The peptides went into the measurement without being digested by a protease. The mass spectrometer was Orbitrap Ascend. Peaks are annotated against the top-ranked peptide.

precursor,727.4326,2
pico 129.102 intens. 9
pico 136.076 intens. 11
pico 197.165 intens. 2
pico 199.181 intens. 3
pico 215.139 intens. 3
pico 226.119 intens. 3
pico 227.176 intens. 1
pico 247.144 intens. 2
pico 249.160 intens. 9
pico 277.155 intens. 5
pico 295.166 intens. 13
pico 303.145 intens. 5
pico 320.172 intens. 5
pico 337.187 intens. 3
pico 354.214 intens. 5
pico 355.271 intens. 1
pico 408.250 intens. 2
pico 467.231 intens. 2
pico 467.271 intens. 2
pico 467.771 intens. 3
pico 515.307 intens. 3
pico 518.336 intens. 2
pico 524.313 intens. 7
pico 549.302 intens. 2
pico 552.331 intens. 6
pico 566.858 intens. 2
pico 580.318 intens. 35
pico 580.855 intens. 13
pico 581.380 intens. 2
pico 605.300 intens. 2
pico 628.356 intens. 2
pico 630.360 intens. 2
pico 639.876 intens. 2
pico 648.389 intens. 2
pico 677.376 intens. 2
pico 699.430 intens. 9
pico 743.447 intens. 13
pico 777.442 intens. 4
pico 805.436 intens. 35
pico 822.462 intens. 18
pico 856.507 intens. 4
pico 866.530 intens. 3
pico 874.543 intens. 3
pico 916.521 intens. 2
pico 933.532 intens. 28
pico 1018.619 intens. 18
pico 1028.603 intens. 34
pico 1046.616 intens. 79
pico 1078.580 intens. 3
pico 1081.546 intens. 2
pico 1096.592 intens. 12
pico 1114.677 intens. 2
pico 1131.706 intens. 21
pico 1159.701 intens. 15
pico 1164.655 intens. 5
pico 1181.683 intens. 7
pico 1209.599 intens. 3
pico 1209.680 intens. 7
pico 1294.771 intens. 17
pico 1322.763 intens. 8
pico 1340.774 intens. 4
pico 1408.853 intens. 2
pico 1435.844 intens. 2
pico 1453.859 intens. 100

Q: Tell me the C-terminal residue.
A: It is leucine or isoleucine (L/I).

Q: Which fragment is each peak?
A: [(295.17, "y2 +YL"), (408.25, "y3 +I"), (874.54, "y7"), (320.17, "b2 +YR"), (677.38, "b5 +FLP"), (805.44, "b6 +Q"), (933.53, "b7 +K"), (467.27, "b7++"), (1046.62, "b8 +I"), (1159.70, "b9 +I"), (1322.76, "b10 +Y"), (277.16, "y2-H2O"), (303.15, "b2-NH3"), (1028.60, "b8-H2O"), (777.44, "a6"), (1018.62, "a8"), (1131.71, "a9"), (1294.77, "a10"), (1453.86, "prec"), (199.18, "internal-II-CO"), (226.12, "internal-PQ"), (227.18, "internal-II"), (354.21, "internal-PQK"), (355.27, "internal-KII"), (518.34, "internal-KIIY"), (743.45, "internal-PQKIIY"), (136.08, "Imm-Y")]

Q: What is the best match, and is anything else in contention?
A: YRFLPQKIIYL (very high)

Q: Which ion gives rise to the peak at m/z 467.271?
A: The ion at m/z 467.271 is b7++, corresponding to the first 7 residues (YRFLPQK), charge 2+.

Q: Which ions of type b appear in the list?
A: b2, b5, b6, b7, b8, b9 and b10.